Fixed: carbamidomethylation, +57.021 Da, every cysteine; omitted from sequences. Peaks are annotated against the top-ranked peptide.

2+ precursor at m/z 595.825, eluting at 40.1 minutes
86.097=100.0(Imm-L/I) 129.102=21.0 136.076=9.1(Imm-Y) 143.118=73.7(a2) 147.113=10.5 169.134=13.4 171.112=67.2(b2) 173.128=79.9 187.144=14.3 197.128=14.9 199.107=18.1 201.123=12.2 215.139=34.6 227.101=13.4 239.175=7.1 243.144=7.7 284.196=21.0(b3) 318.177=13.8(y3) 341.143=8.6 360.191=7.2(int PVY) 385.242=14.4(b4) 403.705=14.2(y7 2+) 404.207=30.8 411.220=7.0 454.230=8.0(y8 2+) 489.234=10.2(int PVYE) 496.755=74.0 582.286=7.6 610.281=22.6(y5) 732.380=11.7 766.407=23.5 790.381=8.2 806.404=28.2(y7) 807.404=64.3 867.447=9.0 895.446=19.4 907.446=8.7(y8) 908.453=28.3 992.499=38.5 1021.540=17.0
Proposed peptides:
1. AVITPVYENKG: very high
Mods: none
Theoretical neutral mass: 1189.6343 Da
Matched intensity: 40%
Bonds covered: 5 of 10
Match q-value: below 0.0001
Source protein: Phosphatidylethanolamine-binding protein (RAM_47020, A0A9R0P7W6)
Residues: 167-177
Protein's organism: Amycolatopsis mediterranei
Residues whose order the peaks leave open: A1-V2, P5-V6, Y7-E8, N9-G11
Likely also present: SIPENLQYTK, 2+, precursor 596.81. Ions: 147.113 y1; 201.123 b2; 411.220 y3; 766.407 y6; 895.446 y7; 992.499 y8

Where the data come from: The sample originates from Amycolatopsis mediterranei S699. Proteome profiling compares wild type Amycolatopsis mediterranei S699 with the mutant DCO#34, which produces 24-desmethylrifamycin B, at 42 h and 96 h of growth to study how rifamycin and its analog are made. A strain that does not produce the analog serves as negative control. Conditions of this sample: material: cells. Digestion: trypsin. Source instrument: Q Exactive.